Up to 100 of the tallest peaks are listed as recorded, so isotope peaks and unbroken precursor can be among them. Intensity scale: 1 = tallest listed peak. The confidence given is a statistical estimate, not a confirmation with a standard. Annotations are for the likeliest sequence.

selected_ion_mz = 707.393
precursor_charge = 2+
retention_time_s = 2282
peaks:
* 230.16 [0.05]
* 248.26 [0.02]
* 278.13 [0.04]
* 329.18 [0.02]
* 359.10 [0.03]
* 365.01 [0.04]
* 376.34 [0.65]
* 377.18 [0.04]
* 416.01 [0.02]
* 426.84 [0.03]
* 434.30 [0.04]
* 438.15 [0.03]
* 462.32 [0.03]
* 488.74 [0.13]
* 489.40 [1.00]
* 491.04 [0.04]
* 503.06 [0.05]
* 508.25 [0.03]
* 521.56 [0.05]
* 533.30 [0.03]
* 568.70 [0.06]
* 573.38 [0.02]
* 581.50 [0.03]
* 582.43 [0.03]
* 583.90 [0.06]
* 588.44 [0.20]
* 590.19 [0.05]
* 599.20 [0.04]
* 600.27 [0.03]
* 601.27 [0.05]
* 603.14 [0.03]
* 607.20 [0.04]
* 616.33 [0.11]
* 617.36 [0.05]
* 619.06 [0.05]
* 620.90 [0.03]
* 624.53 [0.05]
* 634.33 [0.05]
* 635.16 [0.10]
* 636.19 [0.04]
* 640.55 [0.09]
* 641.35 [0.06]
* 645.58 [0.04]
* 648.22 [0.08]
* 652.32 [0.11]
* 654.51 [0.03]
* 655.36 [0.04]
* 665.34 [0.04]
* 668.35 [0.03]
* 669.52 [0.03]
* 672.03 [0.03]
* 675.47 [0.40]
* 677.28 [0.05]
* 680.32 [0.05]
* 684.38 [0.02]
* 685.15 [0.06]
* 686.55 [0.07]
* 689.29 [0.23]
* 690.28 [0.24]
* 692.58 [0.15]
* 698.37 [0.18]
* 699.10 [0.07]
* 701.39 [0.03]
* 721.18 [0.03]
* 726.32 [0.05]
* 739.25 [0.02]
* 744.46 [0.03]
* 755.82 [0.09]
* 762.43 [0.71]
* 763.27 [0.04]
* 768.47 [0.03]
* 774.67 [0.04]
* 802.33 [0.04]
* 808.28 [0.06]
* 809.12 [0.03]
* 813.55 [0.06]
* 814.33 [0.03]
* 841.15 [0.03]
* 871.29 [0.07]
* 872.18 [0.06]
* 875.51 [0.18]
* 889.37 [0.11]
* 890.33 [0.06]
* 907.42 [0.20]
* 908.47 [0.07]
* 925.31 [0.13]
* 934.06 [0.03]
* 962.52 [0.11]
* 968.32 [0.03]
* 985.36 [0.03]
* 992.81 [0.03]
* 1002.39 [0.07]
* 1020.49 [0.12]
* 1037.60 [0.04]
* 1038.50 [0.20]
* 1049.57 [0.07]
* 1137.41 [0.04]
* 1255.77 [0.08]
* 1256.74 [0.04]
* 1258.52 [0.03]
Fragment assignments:
y1 +K(+229.16)	376.34
y2 +L	489.40
y3 +V	588.44
y4 +S	675.47
y5 +S	762.43
y6 +I	875.51
y7 +S	962.52
y8 +S	1049.57
b2 +YN	278.13
b3 +S	365.01
b6 +SSI	652.32
b7 +S	739.25
b9 +SV	925.31
b10 +L	1038.50
y5-H2O	744.46
b4-H2O	434.30
b6-H2O	634.33
b6-NH3	635.16
b8-H2O	808.28
b9-H2O	907.42
b10-H2O	1020.49
p-H2O++	698.37
y1 13C	377.18
b6-NH3 13C	636.19
y5 13C	763.27
b8-H2O 13C	809.12
Best hit: YNSSSISSVLK(+229.16) (0.99)
Mods: a TMT 6/10/11-plex tag on K11
Order not fixed by the main ion series: Y1-N2

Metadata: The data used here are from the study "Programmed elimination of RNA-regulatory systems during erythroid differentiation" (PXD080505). The study's record names Homo sapiens and Mus musculus. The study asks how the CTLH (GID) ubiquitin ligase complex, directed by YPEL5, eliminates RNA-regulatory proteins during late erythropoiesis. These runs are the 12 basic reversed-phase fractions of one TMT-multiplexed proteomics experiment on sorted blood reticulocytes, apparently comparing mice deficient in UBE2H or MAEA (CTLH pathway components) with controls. Conditions of this sample: material: sorted blood reticulocytes; method: TMT multiplexed, SPS-MS3 with FAIMS; fraction: BPRP fraction 03. Digestion was done with trypsin. Precursor fragmentation: CID. Fragments were measured at unit resolution, so match them within 0.5 m/z.